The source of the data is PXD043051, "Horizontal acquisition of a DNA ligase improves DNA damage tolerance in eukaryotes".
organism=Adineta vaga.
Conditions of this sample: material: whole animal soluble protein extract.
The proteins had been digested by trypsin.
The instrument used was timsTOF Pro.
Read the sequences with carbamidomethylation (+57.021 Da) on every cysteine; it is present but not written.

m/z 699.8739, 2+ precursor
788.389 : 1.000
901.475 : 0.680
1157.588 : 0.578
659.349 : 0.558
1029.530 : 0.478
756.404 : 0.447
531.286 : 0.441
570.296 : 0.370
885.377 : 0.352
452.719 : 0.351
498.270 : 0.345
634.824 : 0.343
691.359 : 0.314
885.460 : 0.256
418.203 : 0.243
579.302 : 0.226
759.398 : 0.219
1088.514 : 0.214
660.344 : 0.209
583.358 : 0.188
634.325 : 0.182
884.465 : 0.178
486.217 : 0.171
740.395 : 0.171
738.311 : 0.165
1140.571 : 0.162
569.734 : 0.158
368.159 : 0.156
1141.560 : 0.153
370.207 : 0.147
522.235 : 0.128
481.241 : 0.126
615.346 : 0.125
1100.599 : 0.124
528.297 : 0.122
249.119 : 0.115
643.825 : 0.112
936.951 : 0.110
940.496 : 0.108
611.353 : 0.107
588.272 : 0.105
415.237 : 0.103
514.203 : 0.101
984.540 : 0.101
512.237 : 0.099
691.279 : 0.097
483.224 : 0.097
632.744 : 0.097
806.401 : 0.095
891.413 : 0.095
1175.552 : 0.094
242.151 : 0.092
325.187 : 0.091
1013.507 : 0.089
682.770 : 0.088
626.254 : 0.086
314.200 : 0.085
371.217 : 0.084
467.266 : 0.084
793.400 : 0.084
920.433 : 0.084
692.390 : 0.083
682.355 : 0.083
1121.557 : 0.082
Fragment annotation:
y3 +QDR 418.20
y4 +L 531.29
y5 +Q 659.35
y6 +E 788.39
y7 +I 901.48
y8 +Q 1029.53
y9 +Q 1157.59
y9++ 579.30
b2 +LQ 242.15
b3 +Q 370.21
b4 +Q 498.27
b5 +I 611.35
b6 +E 740.40
y7-NH3 884.47
y9-NH3 1140.57
y9-H2O++ 570.30
y10-H2O++ 634.33
y10-NH3++ 634.82
b4-NH3 481.24
a5 583.36
parent-NH3++ 691.36
Potential peptides:
- LQQQIEQLQDR (99%)
Calculated mass: 1397.7263 Da
Error: +5.0 ppm
Matched intensity: 54%
Backbone bonds with an ion: 7 of 10
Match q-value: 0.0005
Order not fixed by the main ion series: L1-Q2, Q9-R11
Probable co-eluting peptide: FNDHFSEDMTR/2 at m/z 699.80, with b4 514.20, y4 522.24, y6 738.31, y7 885.38